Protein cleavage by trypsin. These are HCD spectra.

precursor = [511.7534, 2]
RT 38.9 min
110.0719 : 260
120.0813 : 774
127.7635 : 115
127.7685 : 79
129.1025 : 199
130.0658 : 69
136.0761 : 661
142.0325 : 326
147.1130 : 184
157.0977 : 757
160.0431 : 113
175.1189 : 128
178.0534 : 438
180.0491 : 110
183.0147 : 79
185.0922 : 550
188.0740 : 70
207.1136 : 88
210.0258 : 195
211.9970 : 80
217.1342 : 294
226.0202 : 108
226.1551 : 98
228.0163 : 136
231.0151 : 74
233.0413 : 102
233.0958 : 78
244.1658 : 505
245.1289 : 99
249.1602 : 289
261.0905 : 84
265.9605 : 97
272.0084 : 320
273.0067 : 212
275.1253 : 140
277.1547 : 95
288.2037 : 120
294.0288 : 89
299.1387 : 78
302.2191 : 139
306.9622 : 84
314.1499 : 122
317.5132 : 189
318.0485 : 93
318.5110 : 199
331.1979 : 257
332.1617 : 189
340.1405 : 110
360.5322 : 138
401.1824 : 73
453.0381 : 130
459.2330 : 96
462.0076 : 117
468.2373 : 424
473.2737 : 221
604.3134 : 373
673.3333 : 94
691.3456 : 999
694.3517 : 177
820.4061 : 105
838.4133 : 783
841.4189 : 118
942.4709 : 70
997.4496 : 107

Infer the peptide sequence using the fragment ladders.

The precursor's neutral mass is 1021.492 Da, given m/z 511.7534 and charge 2+.

y ions, from the C-terminus, starting at water plus a proton (19.018):
y1 147.1130: +128.0952 = K
y2 244.1658: +97.0528 = P
y3 331.1979: +87.0321 = S
y5 473.2737: +142.0758 = a gap consistent with A + A
y6 604.3134: +131.0397 = M
y7 691.3456: +87.0322 = S
y8 838.4133: +147.0677 = F
How far from the last y ion to MH+? 184.09 = a mass that would fit P + S

b ions read from the N-terminal end; the starting point is a proton (1.007):
b2 185.0922: +184.0849 = a mass that would fit P + S
b3 332.1617: +147.0695 = F

Result: [gap 184.0849]FSM[gap 142.0758]SPK, incomplete where a mass is shown.

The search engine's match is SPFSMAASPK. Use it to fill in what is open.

SP weighs 184.085, for the gap of 184.0849.
AA weighs 142.074, for the gap of 142.0758.
The whole peptide comes to 1021.490 Da, against 1021.492 measured.

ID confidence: secure
Fragment ions: 120.08 immonium F | 129.10 y1-H2O | 147.11 y1 | 157.10 a2 | 185.09 b2 | 217.13 int. PF-CO | 226.16 y2-H2O | 244.17 y2 | 245.13 int. PF | 314.15 b3-H2O | 331.20 y3 | 332.16 b3 | 401.18 b4-H2O | 459.23 y9-H2O^2+ | 468.24 y9^2+ | 473.27 y5 | 604.31 y6 | 673.33 y7-H2O | 691.35 y7 | 820.41 y8-H2O | 838.41 y8